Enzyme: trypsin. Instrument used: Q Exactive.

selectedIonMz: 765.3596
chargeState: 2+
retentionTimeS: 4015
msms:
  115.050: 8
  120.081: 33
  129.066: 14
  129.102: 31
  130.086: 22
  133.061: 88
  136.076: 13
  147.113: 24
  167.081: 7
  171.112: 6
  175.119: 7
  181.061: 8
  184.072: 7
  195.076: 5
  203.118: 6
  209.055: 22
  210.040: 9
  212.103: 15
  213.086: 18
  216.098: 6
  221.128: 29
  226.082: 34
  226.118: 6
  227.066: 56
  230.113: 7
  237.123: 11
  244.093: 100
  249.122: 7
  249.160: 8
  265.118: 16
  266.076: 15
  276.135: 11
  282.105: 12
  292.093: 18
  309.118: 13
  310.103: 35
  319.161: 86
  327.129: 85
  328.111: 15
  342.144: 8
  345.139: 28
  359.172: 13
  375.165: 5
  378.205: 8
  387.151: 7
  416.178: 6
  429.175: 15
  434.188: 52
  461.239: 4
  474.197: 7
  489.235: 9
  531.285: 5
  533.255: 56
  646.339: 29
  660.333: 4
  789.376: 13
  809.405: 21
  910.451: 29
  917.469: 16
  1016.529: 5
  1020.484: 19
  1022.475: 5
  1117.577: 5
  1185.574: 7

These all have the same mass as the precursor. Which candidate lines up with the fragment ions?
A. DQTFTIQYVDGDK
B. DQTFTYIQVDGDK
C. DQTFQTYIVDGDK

DQTFQTYIVDGDK, candidate C. A count of matched b and y ions gives 7 for A, 7 for B and 10 for C.

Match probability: 0.99
Assigned peaks:
- 244.093: b2
- 319.161: y3
- 327.129: b3-H2O
- 227.066: b2-NH3
- 533.255: y5
- 434.188: y4
- 226.082: b2-H2O
- 120.081: Imm-F
- 129.102: y1-H2O
- 221.128: TF-CO internal
- 910.451: y8
- 646.339: y6
- 345.139: b3
- 147.113: y1
- 130.086: y1-NH3
- 809.405: y7
- 265.118: TY internal
- 212.103: QT-H2O internal
- 328.111: b3-NH3
- 136.076: Imm-Y
- 237.123: TY-CO internal
- 276.135: FQ internal
- 1185.574: y10
- 387.151: VDGD internal
- 230.113: QT internal
- 249.122: TF internal
- 474.197: b4-H2O
- 416.178: y4-H2O
- 216.098: a2